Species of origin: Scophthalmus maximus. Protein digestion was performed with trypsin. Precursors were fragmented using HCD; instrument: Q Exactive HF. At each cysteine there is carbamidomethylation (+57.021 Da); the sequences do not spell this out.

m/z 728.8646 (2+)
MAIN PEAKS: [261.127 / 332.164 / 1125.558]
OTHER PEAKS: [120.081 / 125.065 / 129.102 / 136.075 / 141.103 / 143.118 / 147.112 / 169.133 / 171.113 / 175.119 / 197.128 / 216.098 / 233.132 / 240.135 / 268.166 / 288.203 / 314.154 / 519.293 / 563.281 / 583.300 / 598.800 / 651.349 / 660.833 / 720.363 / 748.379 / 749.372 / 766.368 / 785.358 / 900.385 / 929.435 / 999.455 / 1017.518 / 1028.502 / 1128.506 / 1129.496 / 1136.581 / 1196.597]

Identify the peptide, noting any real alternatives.
M[Oxidation]LAPVYDAYELR
Estimated confidence: firm, 99%

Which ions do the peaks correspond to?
{"imm. Y": 136.075, "y1": 175.119, "b2-CH4SO": 197.128, "a2": 233.132, "b2": 261.127, "b3-CH4SO": 268.166, "y2": 288.203, "b3-H2O": 314.154, "b3": 332.164, "y9²⁺": 563.281, "y10²⁺": 598.800, "y5": 651.349, "y6": 766.368, "y7": 929.435, "y8": 1028.502, "y9": 1125.558, "y10": 1196.597}